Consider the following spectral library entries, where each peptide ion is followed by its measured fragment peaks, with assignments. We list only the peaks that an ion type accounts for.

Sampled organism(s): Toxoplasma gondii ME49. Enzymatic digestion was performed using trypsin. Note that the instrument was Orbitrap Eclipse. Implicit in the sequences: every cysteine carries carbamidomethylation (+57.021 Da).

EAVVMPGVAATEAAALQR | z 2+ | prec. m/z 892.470
155.081; 3 = int(PG)
173.092; 2 = a2
175.119; 3 = y1
201.086; 12 = b2
231.115; 2 = int(VM)
254.149; 5 = int(PGV)
282.145; 5 = b3-H2O
300.155; 21 = b3
303.179; 1 = y2
325.187; 3 = int(PGVA)
371.229; 3 = a4
381.216; 2 = b4-H2O
396.226; 3 = int(PGVAA)
399.224; 9 = b4
487.296; 1 = y4
502.272; 2 = a5
530.260; 1 = b5
618.843; 2 = y13-H2O²⁺
627.844; 9 = y13²⁺
629.373; 3 = y6
758.410; 5 = y7
859.464; 5 = y8
930.500; 9 = y9
1001.538; 19 = y10
1100.602; 5 = y11
1157.630; 7 = y12
1236.665; 2 = y13-H2O
1254.681; 100 = y13
1385.721; 20 = y14
1484.787; 7 = y15
Assignment confidence: 0.99